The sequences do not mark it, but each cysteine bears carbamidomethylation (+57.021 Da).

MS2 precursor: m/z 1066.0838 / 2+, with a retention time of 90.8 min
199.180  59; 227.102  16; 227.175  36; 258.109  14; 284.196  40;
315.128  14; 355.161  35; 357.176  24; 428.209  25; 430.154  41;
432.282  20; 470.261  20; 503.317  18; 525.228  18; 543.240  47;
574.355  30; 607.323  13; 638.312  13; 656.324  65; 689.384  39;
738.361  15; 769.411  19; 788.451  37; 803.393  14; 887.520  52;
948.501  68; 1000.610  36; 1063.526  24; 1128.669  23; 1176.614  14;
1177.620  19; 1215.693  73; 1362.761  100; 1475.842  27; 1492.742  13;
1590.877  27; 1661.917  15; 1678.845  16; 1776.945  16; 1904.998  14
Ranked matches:
- IIGADADIFSQIVVDAATAIK 99%
Modifications: none
Mass error: -2.0 ppm
Matched intensity: 69%
Backbone bonds with an ion: 16 of 20
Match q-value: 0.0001
Organism: Psylliodes chrysocephalus
Measured neutral mass: 2130.153 Da
Order taken from the database: T18-K21
What each peak is: 199.180 -> a2 | 227.175 -> b2 | 258.109 -> int(ADA) | 284.196 -> b3 | 315.128 -> int(GADA) | 357.176 -> int(IGAD) | 432.282 -> y4 | 470.261 -> b5 | 503.317 -> y5 | 574.355 -> y6 | 638.312 -> b7-18 | 656.324 -> b7 | 689.384 -> y7 | 769.411 -> b8 | 788.451 -> y8 | 887.520 -> y9 | 1000.610 -> y10 | 1128.669 -> y11 | 1215.693 -> y12 | 1362.761 -> y13 | 1475.842 -> y14 | 1590.877 -> y15 | 1661.917 -> y16 | 1776.945 -> y17 | 1904.998 -> y19

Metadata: Organism(s): Psylliodes chrysocephalus. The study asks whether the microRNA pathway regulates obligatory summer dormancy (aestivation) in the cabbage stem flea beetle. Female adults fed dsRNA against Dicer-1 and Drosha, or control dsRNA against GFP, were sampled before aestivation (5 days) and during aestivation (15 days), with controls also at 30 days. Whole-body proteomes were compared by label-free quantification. The sample: material: whole body, adult females (pool of 4). Proteolytic enzyme: trypsin. Instrument: Q Exactive; fragmentation: HCD.